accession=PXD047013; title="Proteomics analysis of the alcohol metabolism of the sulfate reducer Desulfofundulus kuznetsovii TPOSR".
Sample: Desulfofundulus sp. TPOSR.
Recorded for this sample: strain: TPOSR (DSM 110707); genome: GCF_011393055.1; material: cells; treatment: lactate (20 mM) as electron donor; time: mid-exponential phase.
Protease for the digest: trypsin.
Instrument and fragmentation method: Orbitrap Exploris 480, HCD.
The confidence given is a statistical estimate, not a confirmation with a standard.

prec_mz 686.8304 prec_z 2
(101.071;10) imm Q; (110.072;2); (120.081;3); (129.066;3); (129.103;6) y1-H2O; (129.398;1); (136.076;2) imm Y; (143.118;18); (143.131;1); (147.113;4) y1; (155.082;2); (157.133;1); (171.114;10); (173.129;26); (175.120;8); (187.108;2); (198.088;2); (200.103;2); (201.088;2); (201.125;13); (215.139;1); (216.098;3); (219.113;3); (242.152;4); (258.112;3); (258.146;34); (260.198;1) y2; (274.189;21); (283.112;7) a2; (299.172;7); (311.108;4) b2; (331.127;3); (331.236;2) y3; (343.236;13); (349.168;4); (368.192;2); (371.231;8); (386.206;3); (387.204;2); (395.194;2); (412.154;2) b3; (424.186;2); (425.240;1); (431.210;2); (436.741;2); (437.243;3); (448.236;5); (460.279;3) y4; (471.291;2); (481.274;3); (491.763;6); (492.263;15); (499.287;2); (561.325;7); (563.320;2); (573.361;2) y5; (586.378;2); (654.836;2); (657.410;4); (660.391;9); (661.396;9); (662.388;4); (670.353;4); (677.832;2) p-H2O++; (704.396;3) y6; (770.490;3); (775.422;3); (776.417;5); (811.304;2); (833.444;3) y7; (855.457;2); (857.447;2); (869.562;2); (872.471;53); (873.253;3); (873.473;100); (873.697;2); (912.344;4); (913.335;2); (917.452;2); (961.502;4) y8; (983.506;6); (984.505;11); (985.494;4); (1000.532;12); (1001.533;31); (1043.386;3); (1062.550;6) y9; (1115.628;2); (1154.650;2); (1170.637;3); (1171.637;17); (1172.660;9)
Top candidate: M[Oxidation]YTQEMLEAIK (high, 90%)
Cleavages seen: 9 of 10
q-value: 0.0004